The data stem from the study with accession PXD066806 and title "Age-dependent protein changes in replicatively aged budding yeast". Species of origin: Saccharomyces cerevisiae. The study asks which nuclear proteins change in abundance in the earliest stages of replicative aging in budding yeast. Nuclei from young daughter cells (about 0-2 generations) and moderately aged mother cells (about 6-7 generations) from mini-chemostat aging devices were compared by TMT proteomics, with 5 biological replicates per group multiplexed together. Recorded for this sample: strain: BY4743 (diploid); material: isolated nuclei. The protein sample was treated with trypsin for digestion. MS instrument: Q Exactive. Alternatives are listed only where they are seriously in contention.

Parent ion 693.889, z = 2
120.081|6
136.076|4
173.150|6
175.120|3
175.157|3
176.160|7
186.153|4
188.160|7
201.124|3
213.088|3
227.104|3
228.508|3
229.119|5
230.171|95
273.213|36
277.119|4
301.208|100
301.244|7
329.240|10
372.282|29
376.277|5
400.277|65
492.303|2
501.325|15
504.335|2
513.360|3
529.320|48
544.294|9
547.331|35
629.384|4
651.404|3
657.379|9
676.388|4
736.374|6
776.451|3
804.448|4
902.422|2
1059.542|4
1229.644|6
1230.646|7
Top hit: [TMT6plex]-VYEDFQK[TMT6plex] (90%)
Chemical formula: C59[13C]8H101N11[15N]2O18
Theoretical neutral mass: 1385.7597 Da
Bonds covered: 5 of 6
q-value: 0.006
Residues the ladder does not order: E3-D4
Assignments: 120.081 [Imm-F], 136.076 [Imm-Y], 230.171 [tag ion], 301.244 [a1], 329.240 [b1], 376.277 [y1], 492.303 [b2], 504.335 [y2], 651.404 [y3], 736.374 [b4]